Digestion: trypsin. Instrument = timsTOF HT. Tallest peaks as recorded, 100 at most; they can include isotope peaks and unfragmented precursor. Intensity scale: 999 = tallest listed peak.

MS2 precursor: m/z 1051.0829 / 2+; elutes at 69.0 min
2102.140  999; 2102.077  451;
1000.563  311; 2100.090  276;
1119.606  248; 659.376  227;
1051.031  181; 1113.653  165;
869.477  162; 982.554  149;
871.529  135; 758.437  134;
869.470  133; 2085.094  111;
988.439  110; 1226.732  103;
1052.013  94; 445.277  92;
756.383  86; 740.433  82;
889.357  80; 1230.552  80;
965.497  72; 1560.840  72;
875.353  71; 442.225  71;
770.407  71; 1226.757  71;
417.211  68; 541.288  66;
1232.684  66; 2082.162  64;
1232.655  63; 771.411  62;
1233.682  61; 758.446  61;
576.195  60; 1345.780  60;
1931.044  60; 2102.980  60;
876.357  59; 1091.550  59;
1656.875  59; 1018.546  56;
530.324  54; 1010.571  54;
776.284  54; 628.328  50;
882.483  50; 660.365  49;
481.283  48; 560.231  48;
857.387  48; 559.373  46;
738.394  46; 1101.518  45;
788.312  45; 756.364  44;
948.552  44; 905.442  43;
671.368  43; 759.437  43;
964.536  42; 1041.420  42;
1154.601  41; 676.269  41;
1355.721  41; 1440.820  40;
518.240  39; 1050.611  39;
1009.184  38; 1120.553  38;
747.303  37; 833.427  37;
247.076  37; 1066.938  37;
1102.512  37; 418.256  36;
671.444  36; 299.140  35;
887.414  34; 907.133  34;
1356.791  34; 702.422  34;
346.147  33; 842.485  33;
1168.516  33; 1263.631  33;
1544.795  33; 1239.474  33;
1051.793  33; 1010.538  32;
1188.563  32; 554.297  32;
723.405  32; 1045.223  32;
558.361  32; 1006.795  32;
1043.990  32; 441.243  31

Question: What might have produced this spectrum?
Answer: VAAGLESQIIGDFEIIGQIK
Posterior probability: 0.99

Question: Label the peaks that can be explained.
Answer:
* 445.277 = y4
* 541.288 = b6
* 558.361 = y5
* 628.328 = b7
* 671.444 = y6
* 756.383 = b8
* 869.470 = b9
* 964.536 = b10-H2O
* 982.554 = b10
* 1119.606 = y10
* 1154.601 = b12
* 1232.684 = y11
* 1233.682 = y11+i
* 1345.780 = y12
* 1560.840 = y14
* 1656.875 = b16
* 1931.044 = y18
Likely interfering peptide: VDMVDDAELLELVELELR [z=2] - y6 758.437, y8 1000.563, y9 1113.653, y10 1226.732, b11 1230.552